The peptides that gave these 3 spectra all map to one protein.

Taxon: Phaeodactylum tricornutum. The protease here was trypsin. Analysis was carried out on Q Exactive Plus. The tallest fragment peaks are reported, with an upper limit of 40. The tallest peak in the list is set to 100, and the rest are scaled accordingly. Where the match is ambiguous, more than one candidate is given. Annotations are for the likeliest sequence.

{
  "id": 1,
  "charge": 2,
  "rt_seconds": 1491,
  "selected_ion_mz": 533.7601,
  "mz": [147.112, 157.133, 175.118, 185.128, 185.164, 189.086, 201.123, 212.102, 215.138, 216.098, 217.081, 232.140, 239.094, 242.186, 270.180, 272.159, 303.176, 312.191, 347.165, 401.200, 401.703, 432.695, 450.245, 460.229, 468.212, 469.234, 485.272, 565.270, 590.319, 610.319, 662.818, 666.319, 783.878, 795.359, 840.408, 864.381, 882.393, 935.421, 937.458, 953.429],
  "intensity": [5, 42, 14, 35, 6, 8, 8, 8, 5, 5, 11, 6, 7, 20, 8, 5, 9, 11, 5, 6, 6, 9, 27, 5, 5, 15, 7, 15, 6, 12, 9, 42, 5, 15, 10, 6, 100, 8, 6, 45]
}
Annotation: 175.118 -> y1 +R, 232.140 -> y2 +G, 303.176 -> y3 +A, 450.245 -> y4 +F, 565.270 -> y5 +D, 666.319 -> y6 +T, 795.359 -> y7 +E, 882.393 -> y8 +S, 953.429 -> y9 +A, 185.128 -> b2 +IA, 272.159 -> b3 +S, 401.200 -> b4 +E, 864.381 -> y8-18, 432.695 -> y8-18^2, 935.421 -> y9-18, 468.212 -> y9-18^2, 157.133 -> a2, 189.086 -> int(SE-28), 217.081 -> int(SE)
Match: IASETDFAGR
Certainty: 99%

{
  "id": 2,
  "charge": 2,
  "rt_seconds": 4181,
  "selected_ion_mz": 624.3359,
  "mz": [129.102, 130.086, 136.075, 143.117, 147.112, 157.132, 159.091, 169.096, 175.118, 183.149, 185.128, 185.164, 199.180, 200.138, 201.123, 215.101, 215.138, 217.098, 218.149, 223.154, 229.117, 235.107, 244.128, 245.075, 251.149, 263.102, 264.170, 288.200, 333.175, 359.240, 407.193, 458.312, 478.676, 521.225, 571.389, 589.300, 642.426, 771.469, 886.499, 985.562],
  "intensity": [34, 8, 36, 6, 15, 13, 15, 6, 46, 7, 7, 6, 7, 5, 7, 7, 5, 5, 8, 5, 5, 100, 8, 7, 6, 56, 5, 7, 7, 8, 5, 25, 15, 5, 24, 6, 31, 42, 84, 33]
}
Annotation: 175.118 -> y1 +R, 288.200 -> y2 +I, 359.240 -> y3 +A, 458.312 -> y4 +V, 571.389 -> y5 +I, 642.426 -> y6 +A, 771.469 -> y7 +E, 886.499 -> y8 +D, 985.562 -> y9 +V, 263.102 -> b2 +DF, 235.107 -> a2, 157.132 -> int(AI-28), 185.128 -> int(AI), 215.101 -> int(VD), 245.075 -> int(DE)
Match: DFVDEAIVAIR
Certainty: 99%

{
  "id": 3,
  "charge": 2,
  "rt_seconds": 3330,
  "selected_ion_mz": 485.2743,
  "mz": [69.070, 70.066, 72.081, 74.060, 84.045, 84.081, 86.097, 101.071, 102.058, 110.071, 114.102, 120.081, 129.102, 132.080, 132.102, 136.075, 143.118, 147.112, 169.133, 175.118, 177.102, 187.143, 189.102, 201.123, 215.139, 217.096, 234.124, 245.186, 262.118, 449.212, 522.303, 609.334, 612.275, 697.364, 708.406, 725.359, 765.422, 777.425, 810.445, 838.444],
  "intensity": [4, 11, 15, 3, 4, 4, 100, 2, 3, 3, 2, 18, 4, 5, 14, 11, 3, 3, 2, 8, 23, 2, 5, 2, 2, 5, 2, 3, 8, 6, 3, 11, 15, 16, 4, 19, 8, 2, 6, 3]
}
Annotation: 132.102 -> y1 +I, 245.186 -> y2 +I, 449.212 -> b3 +RYE, 612.275 -> b4 +Y, 725.359 -> b5 +L, 838.444 -> b6 +I, 697.364 -> a5, 810.445 -> a6, 84.045 -> E-18 immonium, 86.097 -> L/I immonium, 136.075 -> Y immonium
Match: RYEYLII
Certainty: 95%

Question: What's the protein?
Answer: Elongation factor Ts, mitochondrial (PTTT1_LOCUS1977, A0A8J9X060).

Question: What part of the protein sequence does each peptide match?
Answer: IASETDFAGR (74-83), DFVDEAIVAIR (124-134), RYEYLII (278-284).

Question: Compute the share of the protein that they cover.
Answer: Of the 284 residues in the protein, the peptides cover 28, or 10%.